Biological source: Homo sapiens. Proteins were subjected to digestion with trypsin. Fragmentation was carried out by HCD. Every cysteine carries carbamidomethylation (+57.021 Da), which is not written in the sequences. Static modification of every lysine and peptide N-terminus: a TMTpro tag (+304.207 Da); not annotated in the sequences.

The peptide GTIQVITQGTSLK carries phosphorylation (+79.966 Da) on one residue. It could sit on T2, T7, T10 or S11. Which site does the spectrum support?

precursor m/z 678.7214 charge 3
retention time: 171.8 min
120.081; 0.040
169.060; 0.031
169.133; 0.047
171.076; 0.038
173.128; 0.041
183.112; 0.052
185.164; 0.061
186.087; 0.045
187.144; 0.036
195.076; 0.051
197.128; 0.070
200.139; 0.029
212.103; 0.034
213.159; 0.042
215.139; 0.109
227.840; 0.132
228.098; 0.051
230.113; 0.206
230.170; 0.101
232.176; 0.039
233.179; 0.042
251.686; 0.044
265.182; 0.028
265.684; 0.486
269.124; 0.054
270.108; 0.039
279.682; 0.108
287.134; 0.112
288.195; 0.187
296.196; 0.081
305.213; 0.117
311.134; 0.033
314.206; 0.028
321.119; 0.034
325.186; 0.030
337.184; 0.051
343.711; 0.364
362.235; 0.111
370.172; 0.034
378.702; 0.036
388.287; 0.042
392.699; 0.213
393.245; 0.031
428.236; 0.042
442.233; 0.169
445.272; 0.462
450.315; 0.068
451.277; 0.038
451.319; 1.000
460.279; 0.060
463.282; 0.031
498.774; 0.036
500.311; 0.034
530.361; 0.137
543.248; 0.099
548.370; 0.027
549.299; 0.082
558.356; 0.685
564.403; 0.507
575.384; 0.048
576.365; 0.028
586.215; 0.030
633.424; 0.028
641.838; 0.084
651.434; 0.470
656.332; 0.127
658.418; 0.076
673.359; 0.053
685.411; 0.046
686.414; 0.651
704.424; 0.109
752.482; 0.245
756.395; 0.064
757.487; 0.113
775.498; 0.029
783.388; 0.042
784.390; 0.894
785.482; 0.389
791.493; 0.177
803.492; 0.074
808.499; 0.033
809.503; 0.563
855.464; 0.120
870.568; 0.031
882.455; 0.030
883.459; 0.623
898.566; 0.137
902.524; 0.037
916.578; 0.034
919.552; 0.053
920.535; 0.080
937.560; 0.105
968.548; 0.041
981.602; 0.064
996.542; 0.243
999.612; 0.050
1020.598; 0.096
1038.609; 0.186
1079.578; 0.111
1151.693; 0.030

With the modification on T2 there is a fit to b4 at 784.390, b5 at 883.459 and b6 at 996.542; with it on T7 there is not. T2, not T10, is consistent with b4 at 784.390, y5 at 809.503 and b5 at 883.459. Evidence: b4 at 784.390, y5 at 809.503 and b5 at 883.459. Fits T2. Does not fit S11. The modification resides on T2; written in full, GT[+79.9663]IQVITQGTSLK.

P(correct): 99%
Fragment assignments: 185.164 -> internal VI-CO; 186.087 -> internal QG; 187.144 -> internal IT-CO; 197.128 -> internal IT-H2O; 212.103 -> internal TQ-H2O; 213.159 -> internal VI; 215.139 -> internal IT; 230.113 -> internal TQ; 269.124 -> internal TQG-H2O; 287.134 -> internal TQG; 296.196 -> internal VIT-H2O; 305.213 -> cleaved tag; 314.206 -> internal VIT; 362.235 -> b1; 445.272 -> b2-H3PO4; 451.319 -> y1; 460.279 -> y6-H2O²⁺; 543.248 -> b2; 558.356 -> b3-H3PO4; 564.403 -> y2; 633.424 -> y3-H2O; 651.434 -> y3; 656.332 -> b3; 686.414 -> b4-H3PO4; 752.482 -> y4; 756.395 -> a4; 784.390 -> b4; 785.482 -> b5-H3PO4; 791.493 -> y5-H2O; 809.503 -> y5; 855.464 -> a5; 883.459 -> b5; 898.566 -> b6-H3PO4; 919.552 -> y6-H2O; 920.535 -> y6-NH3; 937.560 -> y6; 968.548 -> a6; 996.542 -> b6; 999.612 -> b7-H3PO4; 1020.598 -> y7-H2O; 1038.609 -> y7; 1079.578 -> b7-H2O; 1151.693 -> y8